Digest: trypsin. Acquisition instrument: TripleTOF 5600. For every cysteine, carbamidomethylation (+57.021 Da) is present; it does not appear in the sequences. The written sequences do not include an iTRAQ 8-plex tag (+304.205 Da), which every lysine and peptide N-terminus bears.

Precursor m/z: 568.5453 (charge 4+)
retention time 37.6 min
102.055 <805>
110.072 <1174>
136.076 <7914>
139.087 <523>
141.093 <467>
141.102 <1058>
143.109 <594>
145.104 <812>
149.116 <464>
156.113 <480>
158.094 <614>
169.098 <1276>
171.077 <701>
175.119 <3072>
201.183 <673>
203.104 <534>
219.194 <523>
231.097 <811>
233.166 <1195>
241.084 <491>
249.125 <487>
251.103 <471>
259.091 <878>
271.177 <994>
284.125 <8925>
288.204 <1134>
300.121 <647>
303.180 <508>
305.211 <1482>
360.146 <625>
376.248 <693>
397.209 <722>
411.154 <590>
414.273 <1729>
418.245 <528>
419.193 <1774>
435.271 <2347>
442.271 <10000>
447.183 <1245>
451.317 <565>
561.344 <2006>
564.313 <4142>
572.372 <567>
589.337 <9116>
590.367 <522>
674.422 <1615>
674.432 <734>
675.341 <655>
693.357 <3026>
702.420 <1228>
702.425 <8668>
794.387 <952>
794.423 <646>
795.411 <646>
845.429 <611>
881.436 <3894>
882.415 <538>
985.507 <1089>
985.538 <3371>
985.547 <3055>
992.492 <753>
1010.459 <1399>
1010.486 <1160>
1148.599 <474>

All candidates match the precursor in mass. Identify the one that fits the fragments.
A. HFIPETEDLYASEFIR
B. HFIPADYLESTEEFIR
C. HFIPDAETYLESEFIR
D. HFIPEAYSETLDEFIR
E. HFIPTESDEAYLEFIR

B fits best.

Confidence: 0.99
Ion assignments: 442.271: b1, 589.337: b2, 284.125: internal PAD, 702.425: b3, 136.076: imm Y, 564.313: y4, 881.436: y7, 985.538: b6, 175.119: y1, 693.357: y5, 435.271: y3, 561.344: a2, 414.273: a1, 305.211: tag ion, 169.098: internal PA, 110.072: imm H, 1010.486: y8, 288.204: y2, 141.102: internal PA-CO, 271.177: y2-NH3, 259.091: internal EE, 231.097: internal TE, 102.055: imm E, 992.492: b14++, 674.432: a3, 397.209: internal IPAD, 675.341: y5-H2O, 158.094: y1-NH3, 845.429: b12-H2O++, 203.104: internal TE-CO, 418.245: y3-NH3, 241.084: internal EE-H2O, 1148.599: b7